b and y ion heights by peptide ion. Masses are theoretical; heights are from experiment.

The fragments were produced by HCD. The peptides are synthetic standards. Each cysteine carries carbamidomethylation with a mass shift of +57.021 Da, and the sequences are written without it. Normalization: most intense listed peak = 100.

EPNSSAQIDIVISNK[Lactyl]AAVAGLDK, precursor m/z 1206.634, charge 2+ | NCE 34
    503.282 = 100 y5
    1258.700 = 64 y12
    1145.616 = 63 y11
    744.425 = 57 y8
    673.388 = 55 y7
    1357.769 = 53 y13
    432.245 = 49 y4
    1585.880 = 43 y15
    602.351 = 40 y6
    147.113 = 25 y1
    944.541 = 21 y9
    1470.853 = 21 y14
    262.140 = 20 y2
    1058.584 = 15 y10
    714.305 = 14 b7
    1698.964 = 13 y16
    1055.500 = 10 b10
    375.224 = 10 y3
    227.103 = 9 b2
    942.416 = 9 b9

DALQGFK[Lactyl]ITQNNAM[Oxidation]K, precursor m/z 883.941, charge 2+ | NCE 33
    822.377 = 100 y7
    935.461 = 75 y8
    187.071 = 66 b2
    1339.667 = 56 y11
    300.155 = 55 b3
    1135.578 = 47 y9
    147.113 = 42 y1
    593.271 = 29 y5
    294.148 = 25 y2
    485.235 = 25 b5
    1282.646 = 23 y10
    479.228 = 21 y4
    365.185 = 19 y3
    721.330 = 17 y6
    945.504 = 12 b8
    832.420 = 10 b7
    428.214 = 8 b4

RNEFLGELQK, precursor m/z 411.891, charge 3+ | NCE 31
    400.194 = 100 b3
    574.320 = 99 y5
    547.262 = 93 b4
    687.404 = 21 y6
    388.255 = 19 y3
    271.151 = 15 b2
    275.171 = 10 y2
    147.113 = 9 y1
    660.346 = 9 b5
    517.298 = 6 y4
    717.368 = 4 b6
    846.410 = 3 b7
    200.601 = 2 b3^2+
    344.205 = 2 y6^2+
    274.135 = 2 b4^2+
    259.153 = 2 y4^2+
    287.663 = 1 y5^2+
    359.188 = 1 b6^2+
    539.282 = 1 y9^2+
    834.472 = 1 y7
    194.631 = 1 y3^2+
    330.677 = 1 b5^2+
    482.261 = 1 y8^2+
    423.709 = 1 b7^2+
    959.495 = 1 b8
    544.280 = 1 b9^2+
    138.089 = 1 y2^2+
    480.251 = 1 b8^2+

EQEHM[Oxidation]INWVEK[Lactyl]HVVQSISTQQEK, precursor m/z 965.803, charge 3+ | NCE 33
    1147.595 = 100 y10
    920.468 = 60 y8
    147.113 = 52 y1
    1048.527 = 46 y9
    720.352 = 45 y6
    1246.664 = 38 y11
    258.108 = 37 b2
    633.320 = 31 y5
    833.436 = 21 y7
    532.273 = 21 y4
    1383.723 = 21 y12
    1312.563 = 19 b10
    404.214 = 18 y3
    276.155 = 18 y2
    524.210 = 18 b4
    825.372 = 17 b12^2+
    671.245 = 15 b5

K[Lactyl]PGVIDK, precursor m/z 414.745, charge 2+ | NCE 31
    628.366 = 100 y6
    147.113 = 47 y1
    531.314 = 31 y5
    262.140 = 24 y2
    314.687 = 21 y6^2+
    375.224 = 19 y3
    298.176 = 12 b2
    454.266 = 11 b4
    682.377 = 9 b6
    355.198 = 8 b3
    474.292 = 7 y4
    567.350 = 4 b5
    341.692 = 2 b6^2+

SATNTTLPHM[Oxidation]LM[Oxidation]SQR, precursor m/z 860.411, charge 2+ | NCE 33
    1031.476 = 100 y8
    516.242 = 27 y8^2+
    159.076 = 18 b2
    1144.560 = 17 y9
    175.119 = 16 y1
    1245.608 = 15 y10
    390.210 = 13 y3
    475.215 = 11 b5
    650.329 = 9 y5
    260.124 = 9 b3
    374.167 = 8 b4
    576.262 = 8 b6
    797.364 = 8 y6
    467.715 = 7 y7^2+
    781.377 = 6 y13^2+
    689.346 = 6 b7
    673.831 = 6 y11^2+
    537.245 = 5 y4
    1346.656 = 5 y11
    572.784 = 5 y9^2+
    923.458 = 5 b9
    934.423 = 5 y7
    816.895 = 3 y14^2+

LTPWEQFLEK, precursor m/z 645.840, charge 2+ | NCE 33
    538.774 = 100 y8^2+
    979.488 = 69 y7
    793.409 = 61 y6
    1076.541 = 51 y8
    215.139 = 20 b2
    147.113 = 17 y1
    664.366 = 16 y5
    536.308 = 14 y4
    276.155 = 10 y2
    389.239 = 7 y3
    589.298 = 3 y9^2+
    490.248 = 2 y7^2+
    902.441 = 2 b7
    1177.589 = 1 y9

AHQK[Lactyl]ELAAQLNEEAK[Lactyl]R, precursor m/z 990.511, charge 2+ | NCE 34
    209.103 = 100 b2
    337.162 = 64 b3
    1130.580 = 58 y9
    1201.617 = 56 y10
    1314.701 = 48 y11
    1443.744 = 38 y12
    1643.860 = 30 y13
    666.321 = 27 b5
    175.119 = 25 y1
    537.278 = 22 b4
    931.484 = 22 y7
    446.272 = 21 y3
    1059.543 = 20 y8
    818.400 = 20 y6
    779.405 = 18 b6
    1771.918 = 17 y14
    575.315 = 14 y4
    850.442 = 13 b7
    704.357 = 8 y5
    921.479 = 5 b8
    375.235 = 4 y2
    1049.537 = 4 b9

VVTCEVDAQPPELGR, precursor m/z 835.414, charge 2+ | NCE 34
    668.373 = 100 y6
    982.495 = 31 y9
    867.468 = 28 y8
    1081.564 = 20 y10
    175.119 = 15 y1
    1210.606 = 14 y11
    199.144 = 13 b2
    796.431 = 12 y7
    345.224 = 10 y3
    571.320 = 10 y5
    1471.685 = 9 y13
    589.265 = 7 b5
    1370.637 = 6 y12
    232.140 = 5 y2
    300.192 = 5 b3
    474.267 = 2 y4
    460.222 = 2 b4
    874.398 = 2 b8
    688.333 = 2 b6
    803.360 = 2 b7
    1002.456 = 1 b9

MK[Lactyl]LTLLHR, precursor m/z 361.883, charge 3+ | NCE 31
    312.178 = 100 y2
    425.262 = 84 y3
    175.119 = 52 y1
    639.394 = 49 y5
    538.346 = 38 y4
    332.164 = 32 b2
    546.296 = 22 b4
    476.801 = 18 y7^2+
    156.593 = 16 y2^2+
    320.200 = 15 y5^2+
    376.742 = 14 y6^2+
    445.248 = 13 b3
    752.478 = 11 y6
    269.677 = 10 y4^2+
    213.135 = 10 y3^2+
    659.380 = 3 b5
    455.265 = 1 b7^2+
    772.464 = 1 b6

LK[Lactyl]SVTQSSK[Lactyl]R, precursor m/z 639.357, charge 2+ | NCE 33
    964.506 = 100 y8
    778.405 = 37 y6
    314.207 = 21 b2
    175.119 = 18 y1
    877.474 = 15 y7
    401.239 = 10 b3
    549.299 = 9 y4
    677.358 = 8 y5
    582.815 = 5 y9^2+
    1164.622 = 5 y9

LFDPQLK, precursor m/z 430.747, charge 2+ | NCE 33
    485.308 = 100 y4
    600.335 = 16 y5
    260.197 = 14 y2
    747.404 = 12 y6
    147.113 = 9 y1
    388.255 = 5 y3
    261.160 = 4 b2
    601.298 = 2 b5
    376.187 = 2 b3
    243.158 = 1 y4^2+